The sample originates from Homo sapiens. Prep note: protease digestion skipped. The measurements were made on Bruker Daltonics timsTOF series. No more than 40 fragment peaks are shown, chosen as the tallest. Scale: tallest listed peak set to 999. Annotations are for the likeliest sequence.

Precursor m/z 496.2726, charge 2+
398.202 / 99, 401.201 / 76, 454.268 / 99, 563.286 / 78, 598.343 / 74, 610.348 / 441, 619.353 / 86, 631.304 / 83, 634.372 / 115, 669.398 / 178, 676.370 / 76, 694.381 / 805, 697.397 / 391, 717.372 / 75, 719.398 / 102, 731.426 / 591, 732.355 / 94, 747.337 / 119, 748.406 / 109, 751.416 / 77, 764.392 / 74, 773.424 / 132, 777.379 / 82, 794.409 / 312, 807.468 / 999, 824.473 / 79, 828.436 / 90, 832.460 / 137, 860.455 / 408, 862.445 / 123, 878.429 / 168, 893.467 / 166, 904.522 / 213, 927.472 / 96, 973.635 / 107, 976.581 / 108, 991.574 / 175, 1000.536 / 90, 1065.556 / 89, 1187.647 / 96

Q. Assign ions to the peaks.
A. 694.381 is y(6); 807.468 is y(7) +I; 904.522 is y(8) +P; 697.397 is b(7); 860.455 is b(8) +Y; 676.370 is y(6)-H2O; 669.398 is a(7); 832.460 is a(8)

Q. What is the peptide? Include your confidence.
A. SPITRAAYL
Chance of being right: 90%
Other possibilities: nothing close

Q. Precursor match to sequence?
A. The expected m/z is 496.2822, making the error -19.3 ppm.

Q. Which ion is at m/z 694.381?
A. The ion at m/z 694.381 is y(6), corresponding to the last 6 residues (TRAAYL), charge 1+.